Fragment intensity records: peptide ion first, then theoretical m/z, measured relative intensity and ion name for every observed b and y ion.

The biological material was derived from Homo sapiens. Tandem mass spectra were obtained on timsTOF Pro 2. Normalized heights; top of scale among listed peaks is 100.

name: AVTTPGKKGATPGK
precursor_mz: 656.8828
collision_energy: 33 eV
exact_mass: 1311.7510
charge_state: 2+
mz: [272.160, 301.187, 373.208, 402.235, 530.293, 658.388, 783.472, 786.483, 843.505, 940.557, 1012.579, 1041.605, 1142.653]
intensity: [29, 87, 47, 9, 39, 61, 9, 21, 12, 100, 21, 33, 20]
ion: ["b3", "y3", "b4", "y4", "y6", "y7", "b8", "y8", "y9", "y10", "b11", "y11", "y12"]

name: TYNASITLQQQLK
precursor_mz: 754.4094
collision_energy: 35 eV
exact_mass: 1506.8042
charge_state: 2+
mz: [260.197, 265.118, 379.161, 388.255, 450.198, 516.314, 537.230, 644.373, 650.314, 751.362, 757.457, 858.504, 864.446, 971.588, 992.505, 1058.620, 1120.563, 1129.658, 1243.700, 1248.622]
intensity: [41, 31, 73, 32, 31, 28, 94, 50, 36, 25, 64, 100, 29, 81, 32, 49, 14, 31, 56, 34]
ion: ["y2", "b2", "b3", "y3", "b4", "y4", "b5", "y5", "b6", "b7", "y6", "y7", "b8", "y8", "b9", "y9", "b10", "y10", "y11", "b11"]

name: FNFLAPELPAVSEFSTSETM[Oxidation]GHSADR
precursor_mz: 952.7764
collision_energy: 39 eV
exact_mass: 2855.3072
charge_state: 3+
mz: [262.119, 409.187, 522.271, 585.274, 593.308, 690.361, 721.304, 819.404, 914.394, 932.488, 962.921, 1019.421, 1019.463, 1132.510, 1168.029, 1224.571, 1298.105]
intensity: [39, 62, 34, 36, 85, 43, 28, 16, 18, 27, 30, 14, 34, 100, 22, 54, 29]
ion: ["b2", "b3", "b4", "y5", "b5", "b6", "y13^2", "b7", "y17^2", "b8", "y18^2", "y9", "y19^2", "y21^2", "y22^2", "y23^2", "y24^2"]

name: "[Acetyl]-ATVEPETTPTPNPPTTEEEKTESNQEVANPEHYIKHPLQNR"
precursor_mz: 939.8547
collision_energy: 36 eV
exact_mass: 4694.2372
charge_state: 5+
mz: [215.103, 314.171, 314.182, 443.214, 627.357, 653.362, 764.416, 770.357, 858.950, 871.404, 892.511, 1005.595, 1096.516, 1252.617]
intensity: [69, 97, 62, 100, 25, 57, 20, 72, 49, 55, 44, 33, 72, 10]
ion: ["b2", "b3", "y5^2", "b4", "y5", "y10^2", "y6", "b7", "y14^2", "b8", "y7", "y8", "b20^2", "y21^2"]

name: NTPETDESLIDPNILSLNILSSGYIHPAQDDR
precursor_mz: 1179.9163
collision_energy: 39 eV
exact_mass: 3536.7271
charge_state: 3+
mz: [629.794, 787.310, 987.427, 1100.511, 1162.106, 1219.619, 1276.161, 1376.219, 1440.740, 1661.826]
intensity: [69, 64, 33, 51, 79, 100, 33, 15, 67, 32]
ion: ["y11^2", "b7", "b9", "b10", "y21^2", "y22^2", "y23^2", "y25^2", "y26^2", "y30^2"]